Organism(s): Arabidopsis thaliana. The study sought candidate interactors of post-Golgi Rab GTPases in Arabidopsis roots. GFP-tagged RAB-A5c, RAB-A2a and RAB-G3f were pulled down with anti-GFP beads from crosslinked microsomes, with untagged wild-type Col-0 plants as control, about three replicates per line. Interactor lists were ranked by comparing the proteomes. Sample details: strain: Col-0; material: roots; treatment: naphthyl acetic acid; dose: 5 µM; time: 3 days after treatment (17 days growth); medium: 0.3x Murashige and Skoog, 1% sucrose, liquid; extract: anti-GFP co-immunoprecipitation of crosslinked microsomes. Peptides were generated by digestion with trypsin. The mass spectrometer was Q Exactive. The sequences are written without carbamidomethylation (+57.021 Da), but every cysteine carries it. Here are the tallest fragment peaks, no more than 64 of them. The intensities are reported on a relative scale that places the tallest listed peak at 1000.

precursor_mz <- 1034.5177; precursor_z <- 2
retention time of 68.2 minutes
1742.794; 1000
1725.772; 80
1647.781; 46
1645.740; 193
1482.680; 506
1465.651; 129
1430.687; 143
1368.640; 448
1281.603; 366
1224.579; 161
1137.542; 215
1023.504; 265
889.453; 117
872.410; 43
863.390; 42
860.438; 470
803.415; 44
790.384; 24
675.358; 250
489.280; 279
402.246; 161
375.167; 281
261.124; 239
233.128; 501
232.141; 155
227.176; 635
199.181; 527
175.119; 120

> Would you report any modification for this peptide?
Nope.

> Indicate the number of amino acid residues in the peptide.
Peptide length = 19 residues.

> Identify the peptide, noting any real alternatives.
ILVPYNSGSNYGQWSGIGR
Estimated confidence: 99%
Alternatives: none in contention

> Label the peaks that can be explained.
1742.79 y16; 227.18 b2; 199.18 a2; 1482.68 y14; 233.13 internal PY-CO; 860.44 y8; 1368.64 y13; 1281.60 y12; 375.17 internal PYN; 489.28 y5; 1023.50 y9; 675.36 y6; 261.12 internal PY; 1137.54 y10; 1645.74 y15; 402.25 y4; 1224.58 y11; 232.14 y2; 1465.65 y14-NH3; 175.12 y1; 1725.77 y16-NH3; 803.42 y7; 863.39 y16-NH3++

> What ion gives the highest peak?
Ion y16 is the peak at m/z 1742.794: the last 16 residues (PYNSGSNYGQWSGIGR), charge 1+.